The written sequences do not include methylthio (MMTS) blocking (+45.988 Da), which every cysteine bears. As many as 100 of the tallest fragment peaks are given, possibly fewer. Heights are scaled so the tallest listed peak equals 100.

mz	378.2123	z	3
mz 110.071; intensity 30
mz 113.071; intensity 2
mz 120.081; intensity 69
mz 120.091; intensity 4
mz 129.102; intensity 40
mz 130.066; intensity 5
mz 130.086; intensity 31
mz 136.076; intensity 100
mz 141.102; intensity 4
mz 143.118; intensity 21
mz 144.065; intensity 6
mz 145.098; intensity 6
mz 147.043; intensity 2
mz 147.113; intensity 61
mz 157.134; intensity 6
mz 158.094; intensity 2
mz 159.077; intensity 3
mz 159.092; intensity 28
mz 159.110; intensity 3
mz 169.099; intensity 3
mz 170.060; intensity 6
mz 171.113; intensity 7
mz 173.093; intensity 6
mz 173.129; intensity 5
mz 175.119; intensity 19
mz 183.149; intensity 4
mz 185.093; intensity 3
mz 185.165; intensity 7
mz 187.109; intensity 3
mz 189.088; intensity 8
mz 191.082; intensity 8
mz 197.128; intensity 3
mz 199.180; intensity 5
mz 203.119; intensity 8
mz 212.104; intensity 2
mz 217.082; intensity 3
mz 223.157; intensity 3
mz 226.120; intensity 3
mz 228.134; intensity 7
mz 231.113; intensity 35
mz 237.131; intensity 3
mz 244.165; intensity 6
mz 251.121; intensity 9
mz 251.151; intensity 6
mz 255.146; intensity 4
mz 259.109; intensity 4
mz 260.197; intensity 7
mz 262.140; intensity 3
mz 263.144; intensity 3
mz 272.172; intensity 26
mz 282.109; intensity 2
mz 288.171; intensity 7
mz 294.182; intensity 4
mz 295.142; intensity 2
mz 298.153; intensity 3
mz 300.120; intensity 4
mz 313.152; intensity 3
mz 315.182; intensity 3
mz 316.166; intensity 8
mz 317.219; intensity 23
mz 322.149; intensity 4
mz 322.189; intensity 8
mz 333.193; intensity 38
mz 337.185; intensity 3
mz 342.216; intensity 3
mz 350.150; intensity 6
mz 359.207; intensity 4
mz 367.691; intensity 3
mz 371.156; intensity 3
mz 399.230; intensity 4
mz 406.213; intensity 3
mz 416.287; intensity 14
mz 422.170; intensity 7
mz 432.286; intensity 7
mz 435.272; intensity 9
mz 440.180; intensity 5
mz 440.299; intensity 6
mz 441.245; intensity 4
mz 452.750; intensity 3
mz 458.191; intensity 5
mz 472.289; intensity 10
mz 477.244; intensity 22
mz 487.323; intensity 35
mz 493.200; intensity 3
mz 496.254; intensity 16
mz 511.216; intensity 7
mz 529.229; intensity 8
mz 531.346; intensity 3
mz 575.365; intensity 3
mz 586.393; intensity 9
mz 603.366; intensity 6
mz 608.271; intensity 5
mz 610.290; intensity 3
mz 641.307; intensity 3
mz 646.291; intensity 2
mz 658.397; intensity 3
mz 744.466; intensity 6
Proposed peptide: DTTASAVAVGLK
Est. probability: 99%
Other contenders: n/a
Intensity explained: 27%
Organism: Rattus norvegicus
Observed mass: 1131.615 Da
Marked peaks: 129.10 y1-H2O, 130.09 y1-NH3, 147.11 y1, 189.09 a2, 217.08 b2, 228.13 internal AVG, 244.17 y5++, 260.20 y2, 300.12 b3-H2O, 317.22 y3, 371.16 b4-H2O, 416.29 y4, 458.19 b5-H2O, 487.32 y5, 529.23 b6-H2O, 586.39 y6, 744.47 y8

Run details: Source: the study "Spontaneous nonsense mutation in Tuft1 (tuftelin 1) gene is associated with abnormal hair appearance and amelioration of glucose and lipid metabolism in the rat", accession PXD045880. Sample: Rattus norvegicus. Sample details: strain: BXH6 recombinant inbred; material: liver; genotype: wild type. enzyme=trypsin. MS2 spectra: HCD, acquired on Orbitrap Exploris 480.